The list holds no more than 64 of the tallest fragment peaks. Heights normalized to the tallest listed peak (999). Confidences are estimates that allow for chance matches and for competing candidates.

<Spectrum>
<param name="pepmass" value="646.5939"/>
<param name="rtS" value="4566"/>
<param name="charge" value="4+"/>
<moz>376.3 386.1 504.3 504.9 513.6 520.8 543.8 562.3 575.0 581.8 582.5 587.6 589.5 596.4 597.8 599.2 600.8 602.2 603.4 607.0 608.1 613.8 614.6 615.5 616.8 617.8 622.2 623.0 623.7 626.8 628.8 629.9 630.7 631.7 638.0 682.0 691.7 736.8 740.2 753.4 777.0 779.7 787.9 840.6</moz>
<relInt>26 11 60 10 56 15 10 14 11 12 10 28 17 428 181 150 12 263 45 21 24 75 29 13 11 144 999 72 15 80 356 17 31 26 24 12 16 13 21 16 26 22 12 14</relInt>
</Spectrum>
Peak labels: {"376.3": "y1", "740.2": "y9 2+", "596.4": "b3", "504.3": "b8-H3PO4 2+", "599.2": "y7-H3PO4 2+ or y6 2+", "602.2": "y3 or b9 2+", "622.2": "precursor-H3PO4 4+"}
Sequence: [TMT6plex]-RLPSSPAS[Phospho]PSPK[TMT6plex]GT[Phospho]PEK[TMT6plex]
P(correct): 35%
Alternatives: [TMT6plex]-RLPSSPAS[Phospho]PS[Phospho]PK[TMT6plex]GTPEK[TMT6plex], probability 25%; [TMT6plex]-RLPSSPASPS[Phospho]PK[TMT6plex]GT[Phospho]PEK[TMT6plex], probability 15%; [TMT6plex]-RLPSS[Phospho]PASPSPK[TMT6plex]GT[Phospho]PEK[TMT6plex], probability 10%
Too few site-determining ions to place the modification firmly.
Protein's organism: Mus musculus | Observed mass: 2582.346 Da

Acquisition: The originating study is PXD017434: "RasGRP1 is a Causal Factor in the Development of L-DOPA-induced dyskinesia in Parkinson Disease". The sample analysed here came from Mus musculus. Recorded for this sample: material: striatum; treatment: L-DOPA; extract: phosphopeptide enrichment (Fe-NTA). enzyme=trypsin. Instrument = Orbitrap Fusion; fragmentation = CID. Fragment m/z values are accurate only to about 0.5.